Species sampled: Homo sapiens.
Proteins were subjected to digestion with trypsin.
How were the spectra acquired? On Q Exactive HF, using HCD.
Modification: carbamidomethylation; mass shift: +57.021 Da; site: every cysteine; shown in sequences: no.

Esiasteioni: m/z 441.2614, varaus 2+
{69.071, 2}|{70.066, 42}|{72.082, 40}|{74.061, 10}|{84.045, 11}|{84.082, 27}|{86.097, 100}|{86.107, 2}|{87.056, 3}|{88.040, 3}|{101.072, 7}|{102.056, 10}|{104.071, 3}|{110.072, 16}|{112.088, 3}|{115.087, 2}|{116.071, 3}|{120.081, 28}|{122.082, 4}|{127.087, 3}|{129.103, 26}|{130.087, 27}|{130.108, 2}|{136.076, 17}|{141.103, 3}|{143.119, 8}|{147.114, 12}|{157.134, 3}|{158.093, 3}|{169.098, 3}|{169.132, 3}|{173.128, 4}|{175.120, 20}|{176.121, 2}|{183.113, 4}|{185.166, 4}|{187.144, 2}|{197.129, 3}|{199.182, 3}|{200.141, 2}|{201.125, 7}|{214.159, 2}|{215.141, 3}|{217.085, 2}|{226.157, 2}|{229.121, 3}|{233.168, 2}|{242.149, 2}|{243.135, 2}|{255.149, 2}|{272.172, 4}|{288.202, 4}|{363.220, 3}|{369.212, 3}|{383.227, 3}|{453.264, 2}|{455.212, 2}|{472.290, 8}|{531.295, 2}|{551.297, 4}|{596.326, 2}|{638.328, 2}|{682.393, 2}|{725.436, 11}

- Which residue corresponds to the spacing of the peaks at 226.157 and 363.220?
  A difference of 137.063 is observed; it matches histidine (H), residue mass 137.059.

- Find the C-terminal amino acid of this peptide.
  Arginine, R.

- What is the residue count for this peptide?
  Residue count: 7.

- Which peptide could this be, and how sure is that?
  KPHSTRR
Confidence: 0.90

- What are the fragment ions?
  [(175.120, "y1"), (226.157, "b2"), (363.220, "b3"), (551.297, "b5"), (158.093, "y1-NH3"), (70.066, "immonium P"), (74.061, "immonium T"), (84.082, "immonium K-NH3"), (110.072, "immonium H"), (112.088, "immonium R-NH3")]

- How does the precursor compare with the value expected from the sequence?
  The theoretical m/z is 441.2568, which gives an error of +10.3 ppm.

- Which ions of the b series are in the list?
  b2, b3 and b5.

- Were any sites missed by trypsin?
  Missed sites: 1, after R6.

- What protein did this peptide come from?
  Tyrosine-protein kinase BAZ1B (BAZ1B, Q9UIG0), residues 1308 to 1314.